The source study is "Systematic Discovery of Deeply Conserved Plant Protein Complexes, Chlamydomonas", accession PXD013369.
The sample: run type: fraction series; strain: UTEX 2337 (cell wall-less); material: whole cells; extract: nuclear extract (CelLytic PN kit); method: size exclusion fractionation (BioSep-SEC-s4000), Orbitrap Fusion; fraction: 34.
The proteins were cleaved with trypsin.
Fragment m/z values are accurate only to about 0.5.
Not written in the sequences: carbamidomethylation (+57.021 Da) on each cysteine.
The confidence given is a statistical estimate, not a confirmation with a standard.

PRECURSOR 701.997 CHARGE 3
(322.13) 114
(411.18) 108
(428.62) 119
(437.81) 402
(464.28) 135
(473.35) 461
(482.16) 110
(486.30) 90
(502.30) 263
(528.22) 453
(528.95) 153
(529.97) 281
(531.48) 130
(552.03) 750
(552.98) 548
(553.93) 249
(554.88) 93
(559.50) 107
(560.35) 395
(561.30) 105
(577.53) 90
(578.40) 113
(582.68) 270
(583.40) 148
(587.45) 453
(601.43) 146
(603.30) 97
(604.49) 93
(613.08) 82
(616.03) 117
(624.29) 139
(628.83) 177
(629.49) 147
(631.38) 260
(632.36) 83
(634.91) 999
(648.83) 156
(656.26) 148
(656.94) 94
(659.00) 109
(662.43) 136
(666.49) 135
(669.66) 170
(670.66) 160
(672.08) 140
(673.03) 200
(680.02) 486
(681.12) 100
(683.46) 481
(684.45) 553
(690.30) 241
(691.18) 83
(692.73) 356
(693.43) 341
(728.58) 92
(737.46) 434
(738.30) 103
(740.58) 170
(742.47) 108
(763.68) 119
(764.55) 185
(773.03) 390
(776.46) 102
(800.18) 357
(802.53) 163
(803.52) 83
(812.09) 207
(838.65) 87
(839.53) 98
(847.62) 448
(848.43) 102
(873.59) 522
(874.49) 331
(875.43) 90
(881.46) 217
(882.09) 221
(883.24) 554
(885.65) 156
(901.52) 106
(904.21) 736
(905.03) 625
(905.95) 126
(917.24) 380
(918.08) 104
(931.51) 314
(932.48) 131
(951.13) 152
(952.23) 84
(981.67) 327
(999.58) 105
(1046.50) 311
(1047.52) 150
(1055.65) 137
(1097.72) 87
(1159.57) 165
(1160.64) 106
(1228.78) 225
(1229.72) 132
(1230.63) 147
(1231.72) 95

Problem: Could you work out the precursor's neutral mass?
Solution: 2102.969 Da, i.e. (m/z − 1.00728) × 3.

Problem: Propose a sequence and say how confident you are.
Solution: SDHAAAALHALDGNEAPQMGK
Reliability: very strong, 99%
Other contenders: -

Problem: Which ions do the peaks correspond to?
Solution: y18++ (883.24); y13++ (684.45); b10++ (473.35); b12++ (587.45); y17++ (847.62); b8 or b15++ (737.46); b9++ or y8++ (437.81); y5 (560.35); b16++ (773.03); y8 or b9 (874.49); y9 (931.51); y10 (1046.50); b11++ (529.97); y6 (631.38); y16++ (812.09); b14++ (673.03); y11 (1159.57); b18++ (885.65); b19++ (951.13); y10 isotope (1047.52); y12 or b13 (1230.63); b7 (624.29); b5-H2O or b10-H2O++ (464.28); y9 isotope (932.48); y12++ or b13++ (616.03); b5 (482.16); b4 (411.18); y11 isotope (1160.64); y5 isotope (561.30); y15++ (776.46); y6 isotope (632.36)

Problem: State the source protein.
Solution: Uncharacterized protein (CHLRE_01g038850v5, A0A2K3E781), residues 699 to 719.